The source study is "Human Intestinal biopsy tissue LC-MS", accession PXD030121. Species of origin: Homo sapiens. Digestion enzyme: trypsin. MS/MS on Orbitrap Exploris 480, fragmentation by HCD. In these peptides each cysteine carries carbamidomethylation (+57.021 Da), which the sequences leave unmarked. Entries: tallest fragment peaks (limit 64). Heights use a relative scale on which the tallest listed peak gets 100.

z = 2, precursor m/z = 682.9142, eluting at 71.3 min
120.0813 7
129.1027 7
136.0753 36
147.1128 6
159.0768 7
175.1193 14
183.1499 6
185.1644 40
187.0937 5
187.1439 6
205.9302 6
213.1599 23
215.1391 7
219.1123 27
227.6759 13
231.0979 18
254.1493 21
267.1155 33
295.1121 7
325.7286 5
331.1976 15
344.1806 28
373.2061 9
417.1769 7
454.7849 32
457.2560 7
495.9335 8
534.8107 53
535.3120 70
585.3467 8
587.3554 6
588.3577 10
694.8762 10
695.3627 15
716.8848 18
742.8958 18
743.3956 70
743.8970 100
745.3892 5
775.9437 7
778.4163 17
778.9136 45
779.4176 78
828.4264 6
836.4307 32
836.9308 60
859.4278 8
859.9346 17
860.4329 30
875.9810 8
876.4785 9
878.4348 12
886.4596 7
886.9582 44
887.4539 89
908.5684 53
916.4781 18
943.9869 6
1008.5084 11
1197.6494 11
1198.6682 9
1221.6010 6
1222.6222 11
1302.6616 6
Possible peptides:
1) TELLPLIKPQGR (confidence 0.70)
Measured neutral mass: 1363.814 Da
Interpreted peaks: 908.5684 [b8], 454.7849 [y8++], 344.1806 [b3], 231.0979 [b2], 175.1193 [y1], 585.3467 [y5], 457.2560 [y4], 587.3554 [b11-NH3++]